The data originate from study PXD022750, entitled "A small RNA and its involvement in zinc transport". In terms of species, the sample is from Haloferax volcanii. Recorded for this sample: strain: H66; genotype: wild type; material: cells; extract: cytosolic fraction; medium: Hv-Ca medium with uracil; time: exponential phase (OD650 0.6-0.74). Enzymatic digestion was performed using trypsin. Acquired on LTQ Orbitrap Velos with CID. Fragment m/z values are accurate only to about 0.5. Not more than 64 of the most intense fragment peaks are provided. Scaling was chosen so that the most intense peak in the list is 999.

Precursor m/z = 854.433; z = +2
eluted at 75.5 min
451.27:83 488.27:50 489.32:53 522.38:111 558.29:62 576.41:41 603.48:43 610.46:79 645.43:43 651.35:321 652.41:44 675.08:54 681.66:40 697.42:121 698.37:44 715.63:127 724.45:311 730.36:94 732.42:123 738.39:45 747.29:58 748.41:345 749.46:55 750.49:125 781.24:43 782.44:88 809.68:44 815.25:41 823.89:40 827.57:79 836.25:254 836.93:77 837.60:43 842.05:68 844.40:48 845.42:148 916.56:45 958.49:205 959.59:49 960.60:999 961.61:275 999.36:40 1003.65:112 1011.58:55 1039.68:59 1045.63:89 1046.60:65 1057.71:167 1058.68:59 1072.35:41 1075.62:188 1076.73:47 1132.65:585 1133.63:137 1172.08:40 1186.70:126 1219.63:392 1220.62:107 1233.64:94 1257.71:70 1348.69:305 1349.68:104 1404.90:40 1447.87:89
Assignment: FLVESGDPLVEAFER
Confidence: 0.99
Elemental formula: C78H118N18O25
Explained intensity: 75%
Bond coverage: 11 of 14
Protein's organism: Haloferax volcanii
Precursor neutral mass: 1706.851 Da
Assigned peaks: 451.27 y3+, 489.32 b4+, 522.38 y4+, 558.29 b5-H2O+, 576.41 b5+, 610.46 y11++, 651.35 y5+, 652.41 y5+ isotope, 675.08 y12++, 715.63 y13-H2O++, 724.45 y13++, 730.36 b7-H2O+, 732.42 y6-H2O+, 748.41 b7+, 749.46 b7+ isotope, 750.49 y6+, 827.57 b8-H2O+, 958.49 b9+, 959.59 b9+ isotope, 960.60 y8+, 961.61 y8+ isotope, 1039.68 b10-H2O+, 1057.71 b10+, 1075.62 y9+, 1076.73 y9+ isotope, 1132.65 y10+, 1133.63 y10+ isotope, 1186.70 b11+, 1219.63 y11+, 1220.62 y11+ isotope, 1257.71 b12+, 1348.69 y12+, 1349.68 y12+ isotope, 1404.90 b13+, 1447.87 y13+